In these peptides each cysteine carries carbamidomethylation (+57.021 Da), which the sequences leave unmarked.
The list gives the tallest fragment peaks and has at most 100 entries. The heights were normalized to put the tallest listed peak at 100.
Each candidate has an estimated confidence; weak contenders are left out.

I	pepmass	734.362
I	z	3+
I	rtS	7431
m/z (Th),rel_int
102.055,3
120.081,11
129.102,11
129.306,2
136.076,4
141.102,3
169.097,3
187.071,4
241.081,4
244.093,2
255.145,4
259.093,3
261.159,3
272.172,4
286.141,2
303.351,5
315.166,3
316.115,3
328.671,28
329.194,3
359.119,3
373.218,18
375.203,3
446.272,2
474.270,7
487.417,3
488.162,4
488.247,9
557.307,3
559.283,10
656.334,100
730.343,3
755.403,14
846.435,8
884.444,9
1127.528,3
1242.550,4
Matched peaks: y2 272.17, y3 373.22, y4 488.25, y5 559.28, y6 656.33, y6++ 328.67, y7 755.40, y8 884.44, y11 1127.53, y12 1242.55, b2 261.16, b3 375.20, b4 474.27, b8 846.44, y2-NH3 255.15, b5-H2O 557.31, b7-NH3 730.34, a4 446.27, int(PA-CO) 141.10, int(PA) 169.10, int(GE) 187.07, int(EE-H2O) 241.08, int(GGE) 244.09, int(EE) 259.09, int(IDG) 286.14, int(NVT) 315.17, int(GEE) 316.12, int(DGGE) 359.12, immonium E 102.06, immonium F 120.08
Peptide matches:
- IFNVTGDVIDGGEEVPADTPR (confidence 0.99)
Modifications: none
Theoretical neutral mass: 2200.0648 Da
Bonds covered: 13 of 20
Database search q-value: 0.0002
Order not fixed by the main ion series: I1-F2, T5-V8, G11-E13, P20-R21

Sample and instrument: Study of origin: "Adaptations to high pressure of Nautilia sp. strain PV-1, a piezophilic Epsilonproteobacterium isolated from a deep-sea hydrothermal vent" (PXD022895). Species sampled: Nautilia sp. PV-1. Sample conditions: strain: PV-1; material: cells; genome: NZ_CP026530. Digestion protease: trypsin. Instrument for these spectra: Q Exactive HF.